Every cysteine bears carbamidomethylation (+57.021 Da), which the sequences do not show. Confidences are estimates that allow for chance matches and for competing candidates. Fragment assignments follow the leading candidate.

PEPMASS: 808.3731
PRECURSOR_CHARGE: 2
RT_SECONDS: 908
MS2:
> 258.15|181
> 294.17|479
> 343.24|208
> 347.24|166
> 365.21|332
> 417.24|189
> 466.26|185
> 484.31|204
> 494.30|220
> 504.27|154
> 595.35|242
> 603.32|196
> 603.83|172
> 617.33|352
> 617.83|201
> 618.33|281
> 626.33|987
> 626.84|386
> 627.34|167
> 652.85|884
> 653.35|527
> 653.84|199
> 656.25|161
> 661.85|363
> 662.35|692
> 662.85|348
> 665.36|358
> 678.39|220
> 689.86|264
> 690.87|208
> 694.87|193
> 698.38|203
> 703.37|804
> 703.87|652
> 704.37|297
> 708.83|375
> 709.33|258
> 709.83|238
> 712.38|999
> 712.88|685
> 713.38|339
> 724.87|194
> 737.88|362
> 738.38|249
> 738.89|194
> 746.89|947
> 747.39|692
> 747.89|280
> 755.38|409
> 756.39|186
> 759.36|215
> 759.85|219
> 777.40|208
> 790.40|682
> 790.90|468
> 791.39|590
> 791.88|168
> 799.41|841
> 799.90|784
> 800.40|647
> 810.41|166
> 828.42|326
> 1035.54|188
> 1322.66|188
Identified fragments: 294.17 = y3+, 343.24 = a4+, 347.24 = y4-H2O+, 365.21 = y4+, 466.26 = y5+ or b5-H2O+, 484.31 = b5+, 626.33 = b12++, 661.85 = b13++, 678.39 = b7+, 712.38 = b14++, 799.41 = parent-H2O++, 1035.54 = b10+, 1322.66 = b13+
Sequences that fit: {"VGDVLGHLDEDTATSS": "confident, 99%"}
Modified residues: none | Formula: C66H106N18O29 | Monoisotopic mass: 1614.7373 Da | Precursor mass error: -3.5 ppm | Cleavages seen: 6 of 15 | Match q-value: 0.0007 | Taxon: Saccharomyces cerevisiae | Observed mass: 1614.732 Da | Cleavage: one end was not made by the enzyme | Residues whose order the peaks leave open: V1-L5, G6-H7, L8-E10, D11-T12

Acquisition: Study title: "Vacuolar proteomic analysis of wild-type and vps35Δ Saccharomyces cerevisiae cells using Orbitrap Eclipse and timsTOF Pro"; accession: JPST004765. Organism(s): Saccharomyces cerevisiae. The sample: strain: BY4741; material: isolated vacuoles; genotype: vps35 deletion; time: stationary phase. The proteins underwent trypsin digestion. Fragments were measured at unit resolution, so match them within 0.5 m/z.